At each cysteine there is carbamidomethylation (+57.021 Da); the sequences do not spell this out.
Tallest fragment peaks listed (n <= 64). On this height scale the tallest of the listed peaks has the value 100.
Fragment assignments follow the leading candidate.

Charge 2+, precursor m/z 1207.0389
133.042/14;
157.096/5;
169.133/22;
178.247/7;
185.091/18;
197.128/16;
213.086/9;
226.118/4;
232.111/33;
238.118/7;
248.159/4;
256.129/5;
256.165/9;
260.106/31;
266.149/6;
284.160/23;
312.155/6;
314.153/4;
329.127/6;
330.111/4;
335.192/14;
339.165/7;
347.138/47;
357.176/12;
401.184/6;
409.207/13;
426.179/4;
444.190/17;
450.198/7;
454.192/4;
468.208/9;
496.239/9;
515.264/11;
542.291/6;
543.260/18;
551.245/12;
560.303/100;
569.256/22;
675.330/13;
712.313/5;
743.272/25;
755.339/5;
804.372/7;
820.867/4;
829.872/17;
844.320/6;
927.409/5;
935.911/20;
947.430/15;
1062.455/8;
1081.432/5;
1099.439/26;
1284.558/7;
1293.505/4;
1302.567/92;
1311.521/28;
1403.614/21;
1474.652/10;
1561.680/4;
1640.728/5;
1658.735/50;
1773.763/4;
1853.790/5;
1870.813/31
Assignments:
- y2, 248.159
- y3, 335.192
- y5, 560.303
- y6, 675.330
- y7, 804.372
- y8, 947.430
- y9, 1062.455
- y11, 1302.567
- y12, 1403.614
- y13, 1474.652
- y14, 1561.680
- y15, 1658.735
- y15 2+, 829.872
- y16, 1773.763
- y17, 1870.813
- y17 2+, 935.911
- b2, 260.106
- b3, 347.138
- b4, 444.190
- b5, 543.260
- b7, 755.339
- y5-H2O, 542.291
- y11-H2O, 1284.558
- y15-H2O, 1640.728
- y15-H2O 2+, 820.867
- b3-H2O, 329.127
- b4-H2O, 426.179
- a1, 133.042
- a2, 232.111
- a5, 515.264
- SP-CO internal, 157.096
- PV-CO internal, 169.133
- SP internal, 185.091
- PV internal, 197.128
- PD internal, 213.086
- PQ internal, 226.118
- PSA-H2O internal, 238.118
- PSA internal, 256.129
- VSP-H2O internal, 266.149
- VSP internal, 284.160
- VPD internal, 312.155
- PSAT internal, 357.176
- PVPD internal, 409.207
- PDPSA internal, 468.208
- PDPSAT internal, 569.256
- PE(+14.02)DE(+14.02)ED internal, 743.272
What it could be:
- CVSPVPDPSATPE(+14.02)DE(+14.02)EDPQSTK (high)
PTMs: methylation on E13 and methylation on E15; Precursor mass error: -0.3 ppm; Bond coverage: 17 of 21; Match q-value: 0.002

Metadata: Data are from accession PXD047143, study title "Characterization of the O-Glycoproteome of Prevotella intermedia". In terms of species, the sample is from Prevotella intermedia ATCC 25611 = DSM 20706. Sample details: strain: ATCC 25611. Peptides were produced with trypsin as the protease. Instrument used: Orbitrap Fusion Lumos.